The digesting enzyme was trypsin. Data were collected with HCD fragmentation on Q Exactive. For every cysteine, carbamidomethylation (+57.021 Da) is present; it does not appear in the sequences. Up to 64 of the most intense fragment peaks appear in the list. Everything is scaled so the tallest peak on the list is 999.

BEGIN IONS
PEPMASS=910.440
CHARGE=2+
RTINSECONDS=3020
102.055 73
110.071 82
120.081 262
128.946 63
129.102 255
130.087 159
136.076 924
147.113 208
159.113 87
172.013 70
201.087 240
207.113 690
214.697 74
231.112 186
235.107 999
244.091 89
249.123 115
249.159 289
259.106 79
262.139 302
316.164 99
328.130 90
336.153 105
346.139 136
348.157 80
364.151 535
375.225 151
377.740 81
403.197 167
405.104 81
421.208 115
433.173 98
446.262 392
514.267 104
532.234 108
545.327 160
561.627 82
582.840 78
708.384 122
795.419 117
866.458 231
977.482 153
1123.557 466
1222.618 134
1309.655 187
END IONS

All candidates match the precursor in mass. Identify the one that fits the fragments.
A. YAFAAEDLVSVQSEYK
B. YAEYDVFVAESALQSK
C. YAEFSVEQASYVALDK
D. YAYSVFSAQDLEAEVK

YAEFSVEQASYVALDK, candidate C.

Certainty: secure, 99%
Ions assigned: y1 = 147.113; y2 = 262.139; y3 = 375.225; y4 = 446.262; y5 = 545.327; y6 = 708.384; y7 = 795.419; y8 = 866.458; y10 = 1123.557; y11 = 1222.618; y12 = 1309.655; b2 = 235.107; b3 = 364.151; y1-H2O = 129.102; y1-NH3 = 130.087; y9-NH3 = 977.482; b3-H2O = 346.139; a2 = 207.113; a3 = 336.153; internal AE = 201.087; internal AEF = 348.157; internal ASYV = 421.208; imm(E) = 102.055; imm(F) = 120.081; imm(Y) = 136.076